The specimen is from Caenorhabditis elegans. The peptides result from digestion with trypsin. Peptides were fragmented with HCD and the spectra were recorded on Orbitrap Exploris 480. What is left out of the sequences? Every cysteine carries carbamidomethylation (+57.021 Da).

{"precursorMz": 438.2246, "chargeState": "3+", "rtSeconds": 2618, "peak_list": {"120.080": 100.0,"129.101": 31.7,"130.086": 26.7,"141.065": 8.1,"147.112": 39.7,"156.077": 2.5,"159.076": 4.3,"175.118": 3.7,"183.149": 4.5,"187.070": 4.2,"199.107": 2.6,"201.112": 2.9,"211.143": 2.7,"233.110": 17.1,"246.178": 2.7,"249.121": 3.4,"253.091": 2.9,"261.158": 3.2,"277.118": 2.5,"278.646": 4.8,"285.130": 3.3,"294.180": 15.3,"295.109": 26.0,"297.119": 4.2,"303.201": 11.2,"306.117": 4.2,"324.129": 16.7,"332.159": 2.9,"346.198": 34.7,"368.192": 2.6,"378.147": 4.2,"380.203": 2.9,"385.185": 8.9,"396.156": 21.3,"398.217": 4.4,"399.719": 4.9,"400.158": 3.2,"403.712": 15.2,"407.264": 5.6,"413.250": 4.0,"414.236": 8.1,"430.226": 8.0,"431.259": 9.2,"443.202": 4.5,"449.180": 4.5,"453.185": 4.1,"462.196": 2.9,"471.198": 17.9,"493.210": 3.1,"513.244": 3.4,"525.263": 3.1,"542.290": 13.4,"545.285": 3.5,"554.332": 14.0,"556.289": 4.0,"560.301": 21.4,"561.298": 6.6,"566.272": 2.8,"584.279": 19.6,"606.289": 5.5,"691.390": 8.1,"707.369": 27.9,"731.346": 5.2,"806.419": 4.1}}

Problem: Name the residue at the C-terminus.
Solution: That is lysine (K).

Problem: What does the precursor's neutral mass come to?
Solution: Using (m/z − 1.00728) × 3, the mass is 1311.652 Da.

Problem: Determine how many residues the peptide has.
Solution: Its length is 11 residues.

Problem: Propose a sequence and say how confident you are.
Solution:
#1 M(ox)FTPLFEQGVK, probability 0.99

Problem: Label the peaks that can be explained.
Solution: 120.080 = Imm-F, 129.101 = y1-H2O, 130.086 = y1-NH3, 147.112 = y1, 183.149 = int. PL-CO, 199.107 = int. TP, 211.143 = int. PL, 246.178 = y2, 249.121 = int. FT, 261.158 = int. LF, 277.118 = int. FE, 295.109 = b2, 303.201 = y3, 332.159 = b3-CH4SO, 378.147 = b3-H2O, 396.156 = b3, 413.250 = y4-H2O, 414.236 = y4-NH3, 431.259 = y4, 462.196 = int. FEQG, 493.210 = b4, 542.290 = y5-H2O, 560.301 = y5, 606.289 = b5, 707.369 = y6

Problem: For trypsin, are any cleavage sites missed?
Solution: None were missed.